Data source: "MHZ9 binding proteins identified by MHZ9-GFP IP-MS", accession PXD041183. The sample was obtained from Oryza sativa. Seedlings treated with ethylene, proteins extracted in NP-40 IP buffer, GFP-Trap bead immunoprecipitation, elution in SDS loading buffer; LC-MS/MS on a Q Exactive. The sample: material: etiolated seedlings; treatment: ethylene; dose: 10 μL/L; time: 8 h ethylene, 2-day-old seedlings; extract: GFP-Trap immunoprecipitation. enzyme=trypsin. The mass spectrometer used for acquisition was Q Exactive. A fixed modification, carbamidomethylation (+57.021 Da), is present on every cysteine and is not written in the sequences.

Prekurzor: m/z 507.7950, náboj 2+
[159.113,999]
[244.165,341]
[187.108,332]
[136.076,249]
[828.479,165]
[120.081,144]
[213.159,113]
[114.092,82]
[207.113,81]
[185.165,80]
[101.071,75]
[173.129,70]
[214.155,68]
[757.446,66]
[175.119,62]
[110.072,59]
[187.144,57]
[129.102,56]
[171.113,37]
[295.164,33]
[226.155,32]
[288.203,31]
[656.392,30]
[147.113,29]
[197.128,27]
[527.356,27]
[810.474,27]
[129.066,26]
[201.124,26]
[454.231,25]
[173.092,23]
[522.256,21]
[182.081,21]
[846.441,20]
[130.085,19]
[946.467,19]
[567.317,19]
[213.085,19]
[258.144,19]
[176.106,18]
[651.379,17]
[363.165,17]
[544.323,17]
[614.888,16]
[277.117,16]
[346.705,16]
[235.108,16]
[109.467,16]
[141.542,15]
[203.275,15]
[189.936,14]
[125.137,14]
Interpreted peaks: y1 +K (147.113), y2 +P (244.165), y5 +LGL (527.356), y6 +E (656.392), y7 +T (757.446), y8 +A (828.479), b2 +SV (187.108), b3 +A (258.144), y1-H2O (129.102), y1-NH3 (130.085), y2-H2O (226.155), y8-H2O (810.474), a2 (159.113), internal-VA (171.113), internal-AT (173.092)
Interpretation: SVATELGLPK
ID confidence: very high
Mods: none; Calculated monoisotopic mass: 1013.5757 Da; Error: -0.3 ppm; Source protein: Armadillo/beta-catenin-like repeat family protein, expressed (LOC_Os03g60780, Q852A6); Location: 222-231; Precursor neutral mass: 1013.575 Da; Residues the ladder does not order: S1-V2, L6-L8